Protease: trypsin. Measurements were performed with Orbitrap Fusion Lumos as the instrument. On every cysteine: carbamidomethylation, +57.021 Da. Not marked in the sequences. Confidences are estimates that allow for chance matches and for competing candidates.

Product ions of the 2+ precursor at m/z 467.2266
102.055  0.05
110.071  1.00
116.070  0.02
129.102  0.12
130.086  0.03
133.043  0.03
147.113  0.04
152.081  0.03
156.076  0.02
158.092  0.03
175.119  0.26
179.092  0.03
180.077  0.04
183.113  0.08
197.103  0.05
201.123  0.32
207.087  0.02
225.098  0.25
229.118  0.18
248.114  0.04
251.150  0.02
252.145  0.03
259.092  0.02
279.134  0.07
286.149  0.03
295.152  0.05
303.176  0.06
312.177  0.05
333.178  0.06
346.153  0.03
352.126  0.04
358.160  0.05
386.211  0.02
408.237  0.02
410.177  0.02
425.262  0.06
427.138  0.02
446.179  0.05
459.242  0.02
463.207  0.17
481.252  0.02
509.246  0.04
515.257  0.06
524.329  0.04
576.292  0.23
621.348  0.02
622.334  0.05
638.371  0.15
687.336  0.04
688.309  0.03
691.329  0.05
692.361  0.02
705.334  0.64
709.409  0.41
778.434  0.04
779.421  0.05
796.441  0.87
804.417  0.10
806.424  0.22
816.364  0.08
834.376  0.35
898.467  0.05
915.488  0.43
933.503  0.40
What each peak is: 175.119 [y1 +R], 303.176 [y2 +Q], 463.207 [y3 +C], 576.292 [y4 +L], 705.334 [y5 +E], 834.376 [y6 +E], 229.118 [b2 +VE], 358.160 [b3 +E], 158.092 [y1-NH3], 286.149 [y2-NH3], 446.179 [y3-NH3], 688.309 [y5-NH3], 816.364 [y6-H2O], 201.123 [a2], 102.055 [immonium E], 133.043 [immonium C(cam)]
Suggested sequence: VEELCQR
How sure: 99%
Close rivals: -
Mods: only the fixed ones
Calculated mass: 932.4386 Da
Error: +0.1 ppm
Bond coverage: 6 of 6
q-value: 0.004
Order not shown by the fragments: none